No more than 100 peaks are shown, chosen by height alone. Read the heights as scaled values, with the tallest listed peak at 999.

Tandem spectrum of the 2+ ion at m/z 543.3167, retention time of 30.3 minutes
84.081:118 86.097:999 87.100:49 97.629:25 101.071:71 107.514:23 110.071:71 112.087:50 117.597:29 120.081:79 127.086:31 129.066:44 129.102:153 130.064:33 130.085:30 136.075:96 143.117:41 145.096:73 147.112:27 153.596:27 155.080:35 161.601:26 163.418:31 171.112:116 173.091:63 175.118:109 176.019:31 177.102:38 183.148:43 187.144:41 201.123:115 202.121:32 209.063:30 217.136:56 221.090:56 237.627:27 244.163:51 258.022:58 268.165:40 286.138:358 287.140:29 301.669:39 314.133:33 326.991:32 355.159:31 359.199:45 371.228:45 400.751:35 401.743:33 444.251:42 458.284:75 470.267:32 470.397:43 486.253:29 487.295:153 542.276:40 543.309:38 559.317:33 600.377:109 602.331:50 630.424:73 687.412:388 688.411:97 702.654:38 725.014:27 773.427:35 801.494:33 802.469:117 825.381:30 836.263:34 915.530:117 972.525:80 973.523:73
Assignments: 147.11 (y1 +K); 244.16 (y2 +P); 487.30 (y4 +SR); 600.38 (y5 +I); 687.41 (y6 +S); 400.75 (y7++ +L); 915.53 (y8 +D); 171.11 (b2 +LG); 286.14 (b3 +D); 486.25 (b5 +LS); 470.27 (b9++); 129.10 (y1-H2O); 130.09 (y1-NH3); 143.12 (a2); 201.12 (LS internal); 444.25 (SISR internal); 84.08 (immonium K-NH3); 86.10 (immonium L/I); 112.09 (immonium R-NH3); 87.10 (immonium L/I isotope); 287.14 (b3 isotope); 688.41 (y6 isotope)
Peptide candidates:
- LGDLSISRPK (secure, 99%)
Molecular formula: C47H84N14O15
Precursor mass error: -4.8 ppm
Matched intensity: 57%
Bonds covered: 7 of 9
From protein: Methionine--tRNA ligase (metG, A0A0K2GGT8)
Protein's organism: Nitrospira moscoviensis
Precursor neutral mass: 1084.619 Da
Order not fixed by the main ion series: L1-G2, S7-R8

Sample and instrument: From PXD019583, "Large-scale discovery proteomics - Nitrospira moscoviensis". The sample comes from Nitrospira moscoviensis. Sample details: run type: fraction series; strain: M-1; genome: NZ_CP011801.1; material: cells; medium: NOB mineral salts medium with nitrite; setting: membrane bioreactor, steady state; extract: soluble protein fraction, high pH reversed-phase fractionated; fraction: high pH fraction 4. Digestion enzyme: trypsin. The mass spectrometer was Q Exactive.